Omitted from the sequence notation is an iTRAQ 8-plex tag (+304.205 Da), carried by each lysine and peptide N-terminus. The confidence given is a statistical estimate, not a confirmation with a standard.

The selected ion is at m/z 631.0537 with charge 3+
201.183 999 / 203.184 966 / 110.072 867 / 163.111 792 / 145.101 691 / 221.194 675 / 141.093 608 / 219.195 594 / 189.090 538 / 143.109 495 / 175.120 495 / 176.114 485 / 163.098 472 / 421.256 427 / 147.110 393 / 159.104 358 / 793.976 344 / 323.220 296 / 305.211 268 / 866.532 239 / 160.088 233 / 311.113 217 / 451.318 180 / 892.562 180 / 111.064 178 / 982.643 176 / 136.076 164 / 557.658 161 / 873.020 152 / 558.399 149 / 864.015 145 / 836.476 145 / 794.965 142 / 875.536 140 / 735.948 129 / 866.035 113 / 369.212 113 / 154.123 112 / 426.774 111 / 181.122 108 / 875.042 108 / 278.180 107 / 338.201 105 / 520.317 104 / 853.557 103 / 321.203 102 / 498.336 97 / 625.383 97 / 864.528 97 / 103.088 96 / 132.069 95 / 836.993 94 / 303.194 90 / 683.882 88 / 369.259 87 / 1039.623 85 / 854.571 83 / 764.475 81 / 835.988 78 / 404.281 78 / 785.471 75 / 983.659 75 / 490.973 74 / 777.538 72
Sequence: KDKADFVR (prob. 0.90)
Formula: C64[13C]21H143N22[15N]3O22 | Precursor mass error: -3.3 ppm | Share of listed intensity explained: 11% | Bonds covered: 4 of 7 | Order not fixed by the main ion series: K3-D5, F6-V7
What each peak is: 175.120 y1, 421.256 y3, 1039.623 y6, 520.317 y6^2, 369.259 b1^2, 426.774 b2^2, 735.948 b5^2, 625.383 precursor-17^3, 305.211 tag ion

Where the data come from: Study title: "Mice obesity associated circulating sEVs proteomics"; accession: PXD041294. Sample conditions: organism: Mus musculus; strain: C57BL/6; material: circulating small extracellular vesicles from blood; extract: ultracentrifugation-purified small extracellular vesicles, tryptic peptides; diet: control diet and high fat diet samples mixed (iTRAQ). Digest: trypsin. Source instrument: Q Exactive.